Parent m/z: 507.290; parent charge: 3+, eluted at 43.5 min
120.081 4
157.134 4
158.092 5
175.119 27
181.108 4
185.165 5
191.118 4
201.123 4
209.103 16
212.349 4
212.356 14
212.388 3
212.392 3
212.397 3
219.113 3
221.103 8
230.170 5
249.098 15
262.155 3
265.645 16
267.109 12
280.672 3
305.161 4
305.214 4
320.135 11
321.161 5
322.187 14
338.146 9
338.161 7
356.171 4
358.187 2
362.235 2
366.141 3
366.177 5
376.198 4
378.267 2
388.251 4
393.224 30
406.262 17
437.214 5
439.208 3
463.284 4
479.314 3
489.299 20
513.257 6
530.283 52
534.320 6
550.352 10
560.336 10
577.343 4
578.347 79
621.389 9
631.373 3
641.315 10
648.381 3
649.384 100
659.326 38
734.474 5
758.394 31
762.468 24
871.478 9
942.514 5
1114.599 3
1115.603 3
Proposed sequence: (+304.21)-TTAALVEHAFR, near certain, 99%
Modified residues: a TMTpro tag on the N-terminus
Elemental formula: C62[13C]7H111N17[15N]2O19
Calculated monoisotopic mass: 1518.8479 Da
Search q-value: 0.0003
From protein: Protein FAM81A (Fam81a, D4A7T8)
Location: 40-50
Protein's organism: Rattus norvegicus
Neutral mass: 1518.848 Da
Residues whose order the peaks leave open: T2-A3
Fragment ions: 649.384 = b4 | 578.347 = b3 | 530.283 = y4 | 659.326 = y5 | 758.394 = y6 | 393.224 = y3 | 175.119 = y1 | 762.468 = b5 | 489.299 = b2-H2O | 406.262 = b1 | 265.645 = y4 2+ | 209.103 = internal HA | 249.098 = internal EH-H2O | 322.187 = y2 | 267.109 = internal EH | 320.135 = internal EHA-H2O | 550.352 = a3 | 560.336 = b3-H2O | 641.315 = y5-H2O | 621.389 = a4 | 871.478 = y7 | 338.146 = internal EHA | 513.257 = y4-NH3 | 158.092 = y1-NH3 | 437.214 = internal VEHA | 321.161 = y5-H2O 2+ | 942.514 = y8 | 366.177 = internal VEH | 734.474 = a5 | 120.081 = imm F | 305.161 = y2-NH3 | 305.214 = whole tag | 181.108 = internal HA-CO | 376.198 = y3-NH3 | 356.171 = internal HAF | 191.118 = internal AF-CO | 479.314 = a2 | 219.113 = internal AF | 1115.603 = y10 isotope | 1114.599 = y10 | 631.373 = b4-H2O | 378.267 = a1

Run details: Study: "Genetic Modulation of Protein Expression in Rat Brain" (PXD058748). Sample organism: Rattus norvegicus. Cleavage enzyme: trypsin. Measured on Orbitrap Fusion (HCD).